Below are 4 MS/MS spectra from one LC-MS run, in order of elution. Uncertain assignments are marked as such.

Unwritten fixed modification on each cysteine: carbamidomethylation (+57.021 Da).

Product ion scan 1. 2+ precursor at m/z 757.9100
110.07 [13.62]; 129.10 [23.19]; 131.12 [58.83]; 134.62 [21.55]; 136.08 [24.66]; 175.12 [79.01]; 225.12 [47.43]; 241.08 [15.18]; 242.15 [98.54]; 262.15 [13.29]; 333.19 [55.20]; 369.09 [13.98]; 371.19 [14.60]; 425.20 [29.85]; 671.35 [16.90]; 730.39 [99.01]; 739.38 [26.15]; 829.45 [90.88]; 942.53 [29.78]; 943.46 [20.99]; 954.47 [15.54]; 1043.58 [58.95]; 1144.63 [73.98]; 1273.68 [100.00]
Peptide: LQETTLVANQLRE
How sure: confident, 99%
Explained intensity: 59%
Cleavages seen: 6 of 12
Protein: Lysosomal alpha-mannosidase (MAN2B1, O00754)
Measured neutral mass: 1513.805 Da
Specificity: one end was not made by the enzyme
Order taken from the database: L1-Q2, A8-E13
Matched peaks: 225.12 = b2-NH3; 242.15 = b2; 371.19 = b3; 730.39 = y6; 829.45 = y7; 942.53 = y8; 1043.58 = y9; 1144.63 = y10; 1273.68 = y11

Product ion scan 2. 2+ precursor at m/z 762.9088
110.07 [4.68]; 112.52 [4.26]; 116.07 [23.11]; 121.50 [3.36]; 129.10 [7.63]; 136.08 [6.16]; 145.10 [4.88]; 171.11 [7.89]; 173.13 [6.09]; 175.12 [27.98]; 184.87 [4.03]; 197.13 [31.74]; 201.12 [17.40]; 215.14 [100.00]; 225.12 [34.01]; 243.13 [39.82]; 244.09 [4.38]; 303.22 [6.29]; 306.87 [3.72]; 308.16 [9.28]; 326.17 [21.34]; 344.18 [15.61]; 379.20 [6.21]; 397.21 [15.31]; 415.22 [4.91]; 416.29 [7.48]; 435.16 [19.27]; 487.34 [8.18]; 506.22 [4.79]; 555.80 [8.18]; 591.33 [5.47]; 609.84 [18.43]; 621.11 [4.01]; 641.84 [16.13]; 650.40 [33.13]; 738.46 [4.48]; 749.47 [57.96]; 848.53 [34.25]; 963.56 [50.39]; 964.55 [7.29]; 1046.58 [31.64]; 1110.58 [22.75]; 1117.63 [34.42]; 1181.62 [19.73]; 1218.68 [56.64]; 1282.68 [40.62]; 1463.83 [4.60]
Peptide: [+42.0106]-TVTAM[+15.9949]DVVYALKR
How sure: probable, 85%
Could also be: anything else, unlikely, 15%
Explained intensity: 81%
Cleavages seen: 11 of 12
Protein: Histone H4 (H4C1, P62805)
Measured neutral mass: 1523.803 Da
Order taken from the database: T1-V2
Matched peaks: 116.07 = a1; 136.08 = immonium Y; 173.13 = internal VT-CO; 175.12 = y1; 201.12 = internal VT; 215.14 = a2; 225.12 = b2-H2O; 243.13 = b2; 303.22 = y2; 326.17 = b3-H2O; 344.18 = b3; 397.21 = b4-H2O; 415.22 = b4; 416.29 = y3; 435.16 = internal TAM[+15.9949]D; 487.34 = y4; 555.80 = y9²⁺; 591.33 = y10²⁺; 641.84 = y11²⁺; 650.40 = y5; 749.47 = y6; 848.53 = y7; 963.56 = y8; 1110.58 = y9; 1117.63 = y10-CH4SO; 1181.62 = y10; 1218.68 = y11-CH4SO; 1282.68 = y11

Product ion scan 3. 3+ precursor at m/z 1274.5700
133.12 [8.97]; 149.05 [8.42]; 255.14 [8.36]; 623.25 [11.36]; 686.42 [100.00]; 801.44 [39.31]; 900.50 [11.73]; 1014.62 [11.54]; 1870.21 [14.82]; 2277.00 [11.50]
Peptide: GLEDEQKM[+15.9949]LTESGDPEEEEEEEEELVDPLTTVR via the M+1 peak
How sure: possible, 55%
Could also be: anything else, possible, 45%
Measured neutral mass: 3820.688 Da (M+1 peak)
Matched peaks: 686.42 = y6; 801.44 = y7; 900.50 = y8

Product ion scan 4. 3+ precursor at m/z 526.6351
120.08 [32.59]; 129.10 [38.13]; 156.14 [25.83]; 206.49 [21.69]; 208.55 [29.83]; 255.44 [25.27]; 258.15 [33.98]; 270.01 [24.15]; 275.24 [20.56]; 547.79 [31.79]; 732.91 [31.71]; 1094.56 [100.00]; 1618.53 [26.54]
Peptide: KAAVLIFANKQDMK via the M+1 peak
How sure: possible, 60%
Could also be: anything else, possible, 40%
Measured neutral mass: 1576.883 Da (M+1 peak)
Matched peaks: 120.08 = immonium F; 129.10 = y1-H2O; 547.79 = y9²⁺; 1094.56 = y9

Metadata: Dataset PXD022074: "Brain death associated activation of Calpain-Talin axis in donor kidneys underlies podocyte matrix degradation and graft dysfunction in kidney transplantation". Sample: Homo sapiens. Experimental condition: run type: fraction series; material: kidney cortex biopsy, pooled; fraction: gel slice 23. Digested with trypsin. The data come from Q Exactive HF.